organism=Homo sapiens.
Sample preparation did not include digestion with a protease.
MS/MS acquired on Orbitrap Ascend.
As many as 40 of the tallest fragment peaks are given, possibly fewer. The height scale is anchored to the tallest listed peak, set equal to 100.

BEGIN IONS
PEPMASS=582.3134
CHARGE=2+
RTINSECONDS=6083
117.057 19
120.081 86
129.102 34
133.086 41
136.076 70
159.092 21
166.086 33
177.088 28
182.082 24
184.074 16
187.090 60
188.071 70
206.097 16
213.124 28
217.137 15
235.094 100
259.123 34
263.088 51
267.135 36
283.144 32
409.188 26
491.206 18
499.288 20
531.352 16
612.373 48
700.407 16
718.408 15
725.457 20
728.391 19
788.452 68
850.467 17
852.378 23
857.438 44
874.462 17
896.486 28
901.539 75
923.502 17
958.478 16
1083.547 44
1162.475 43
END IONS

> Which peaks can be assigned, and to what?
177.088 is y(2); 531.352 is y(5); 788.452 is y(8); 901.539 is y(9); 263.088 is b(2); 491.206 is b(4); 874.462 is b(8); 857.438 is b(8)-NH3; 235.094 is a(2)

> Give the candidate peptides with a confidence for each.
MMIDAAKLLSA - 0.99

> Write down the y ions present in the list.
y2, y5, y8 and y9.

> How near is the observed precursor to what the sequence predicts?
Error +2.8 ppm vs. calculated m/z 582.3118.

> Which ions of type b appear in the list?
b2, b4 and b8.

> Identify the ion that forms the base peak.
It is a(2) at m/z 235.094: the first 2 residues (MM), charge 1+, minus CO.